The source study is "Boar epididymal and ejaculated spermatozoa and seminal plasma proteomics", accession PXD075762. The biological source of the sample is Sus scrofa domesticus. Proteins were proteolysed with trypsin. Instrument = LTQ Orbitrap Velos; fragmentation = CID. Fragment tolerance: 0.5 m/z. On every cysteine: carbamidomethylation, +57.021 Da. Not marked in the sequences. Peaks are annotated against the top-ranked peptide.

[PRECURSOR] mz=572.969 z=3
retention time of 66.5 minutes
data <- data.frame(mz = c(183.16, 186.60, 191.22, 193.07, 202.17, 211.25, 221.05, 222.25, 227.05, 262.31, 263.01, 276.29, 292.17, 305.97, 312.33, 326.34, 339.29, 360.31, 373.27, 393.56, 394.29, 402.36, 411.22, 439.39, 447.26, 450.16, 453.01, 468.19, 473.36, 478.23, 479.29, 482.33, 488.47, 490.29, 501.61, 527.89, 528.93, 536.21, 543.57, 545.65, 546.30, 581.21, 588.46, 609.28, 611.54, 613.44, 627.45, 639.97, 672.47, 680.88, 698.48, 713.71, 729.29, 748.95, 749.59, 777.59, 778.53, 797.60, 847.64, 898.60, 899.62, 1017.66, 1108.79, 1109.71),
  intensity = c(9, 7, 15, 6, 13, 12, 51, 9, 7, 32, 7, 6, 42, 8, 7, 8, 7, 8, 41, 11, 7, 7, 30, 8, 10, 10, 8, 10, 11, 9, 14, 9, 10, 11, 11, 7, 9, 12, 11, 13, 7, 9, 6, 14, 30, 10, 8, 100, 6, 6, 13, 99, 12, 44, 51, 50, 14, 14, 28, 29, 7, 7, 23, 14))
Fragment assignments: y12 2+ at 639.97, y13 2+ at 713.71, b2 at 221.05, y15 2+ at 777.59, y14 2+ at 748.95, b3 at 292.17, y2 at 262.31, y11 2+ at 611.54, y8 at 898.60, y10 at 1108.79, y10 M+1 at 1109.71, b6 or y5-H2O at 609.28, y7 at 797.60, y6 at 698.48, b10-H2O 2+ at 501.61, y4 at 490.29, y4-NH3 at 473.36, y8 2+ at 450.16, b5-H2O at 478.23, b4 at 439.39, y3-NH3 at 360.31, y5 at 627.45, y8 M+1 at 899.62, a2 at 193.07
Best candidate: YGAFGLPITVAHLDDK (prob. 99%)
Mods: none | Explained intensity: 57% | Backbone bonds with an ion: 12 of 15 | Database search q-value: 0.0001 | Observed mass: 1715.885 Da | Order not fixed by the main ion series: P7-I8, L13-D14, D15-K16